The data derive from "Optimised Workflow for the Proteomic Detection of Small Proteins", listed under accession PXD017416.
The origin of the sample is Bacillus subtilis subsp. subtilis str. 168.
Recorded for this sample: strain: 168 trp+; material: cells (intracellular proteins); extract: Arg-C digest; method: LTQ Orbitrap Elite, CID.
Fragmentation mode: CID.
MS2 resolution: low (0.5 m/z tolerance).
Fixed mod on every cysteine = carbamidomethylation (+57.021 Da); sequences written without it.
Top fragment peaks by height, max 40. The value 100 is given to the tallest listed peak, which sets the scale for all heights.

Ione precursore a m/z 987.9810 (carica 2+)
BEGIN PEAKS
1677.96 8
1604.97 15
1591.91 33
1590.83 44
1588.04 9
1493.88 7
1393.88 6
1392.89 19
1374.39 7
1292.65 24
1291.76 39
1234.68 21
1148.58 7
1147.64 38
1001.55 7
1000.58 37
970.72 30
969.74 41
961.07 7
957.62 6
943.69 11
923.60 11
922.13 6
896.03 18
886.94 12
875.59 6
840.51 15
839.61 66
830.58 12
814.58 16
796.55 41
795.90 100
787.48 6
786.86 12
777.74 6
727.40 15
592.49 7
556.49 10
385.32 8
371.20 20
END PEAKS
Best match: IALSPTTGSFGEEENAPVR
How sure: near certain
Not ruled out: nothing close
Modified residues: none | Calculated mass: 1973.9694 Da | Precursor mass error: -11.1 ppm | Share of listed intensity explained: 73% | Bond coverage: 13 of 18 | Taxon: Bacillus subtilis | Measured neutral mass: 1973.947 Da | Stretches of unproven order: I1-A2, N15-A16, P17-R19
Annotation: 371.20 y3+, 556.49 y5+, 814.58 y7+, 943.69 y8+, 1000.58 y9+, 1147.64 y10+, 1234.68 y11+, 1291.76 y12+, 1392.89 y13+, 1493.88 y14+, 1590.83 y15+, 795.90 y15++, 1677.96 y16+, 839.61 y16++, 896.03 y17++, 385.32 b4+, 1604.97 b16+, 830.58 y16-H2O++, 957.62 b10-H2O+, 1588.04 b16-NH3+, 1001.55 y9+ M+1, 1148.58 y10+ M+1, 1292.65 y12+ M+1, 1393.88 y13+ M+1, 1591.91 y15+ M+1